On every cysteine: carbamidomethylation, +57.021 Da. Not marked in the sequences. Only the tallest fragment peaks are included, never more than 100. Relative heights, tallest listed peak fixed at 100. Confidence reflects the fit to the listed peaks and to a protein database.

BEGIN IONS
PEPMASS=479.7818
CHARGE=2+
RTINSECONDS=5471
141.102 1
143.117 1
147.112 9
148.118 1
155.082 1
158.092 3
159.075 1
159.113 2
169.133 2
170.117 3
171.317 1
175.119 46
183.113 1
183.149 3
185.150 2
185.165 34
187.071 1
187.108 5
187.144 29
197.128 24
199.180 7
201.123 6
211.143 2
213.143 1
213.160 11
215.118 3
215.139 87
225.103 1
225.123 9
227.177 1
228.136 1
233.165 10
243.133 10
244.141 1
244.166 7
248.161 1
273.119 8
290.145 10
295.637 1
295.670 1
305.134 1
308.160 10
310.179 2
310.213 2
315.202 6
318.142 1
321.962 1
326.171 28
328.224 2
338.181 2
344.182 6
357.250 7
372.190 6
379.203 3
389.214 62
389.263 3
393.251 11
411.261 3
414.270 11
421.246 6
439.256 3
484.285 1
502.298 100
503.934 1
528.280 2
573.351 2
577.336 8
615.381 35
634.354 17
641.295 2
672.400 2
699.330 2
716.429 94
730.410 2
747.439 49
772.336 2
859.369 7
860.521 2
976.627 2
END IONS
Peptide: EITLIVDR
How sure: 99%
Also possible: none found
Mods: none
Formula: C42H75N11O14
Calculated mass: 957.5495 Da
Mass error: -0.5 ppm
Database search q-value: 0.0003
Order not shown by the fragments: E1-I2
Marked peaks: 502.298 is y4, 716.429 is y6, 215.139 is a2, 389.214 is y3, 175.119 is y1, 615.381 is y5, 326.171 is b3-H2O, 243.133 is b2, 290.145 is y2, 225.123 is b2-H2O, 273.119 is y2-NH3, 199.180 is int LI-CO, 344.182 is b3, 372.190 is y3-NH3, 439.256 is b4-H2O, 158.092 is y1-NH3, 328.224 is int ITL, 310.213 is int ITL-H2O, 484.285 is y4-H2O, 227.177 is int LI
Further peaks fit a co-eluting peptide: VILGYGPIK/2 at m/z 480.30, with 147.112 is y1, 213.160 is b2, 357.250 is y3, 414.270 is y4, 577.336 is y5, 634.354 is y6, 747.439 is y7, 860.521 is y8

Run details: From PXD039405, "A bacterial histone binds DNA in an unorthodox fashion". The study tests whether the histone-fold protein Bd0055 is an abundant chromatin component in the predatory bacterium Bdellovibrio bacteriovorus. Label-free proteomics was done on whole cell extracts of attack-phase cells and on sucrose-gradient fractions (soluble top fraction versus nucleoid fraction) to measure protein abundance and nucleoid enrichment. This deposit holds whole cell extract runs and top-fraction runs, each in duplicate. Recorded for this sample: organism: Bdellovibrio bacteriovorus; material: cells; extract: whole cell extract; method: Q Exactive, HCD, 120 min gradient. Protein cleavage by trypsin. Peptides were fragmented with HCD.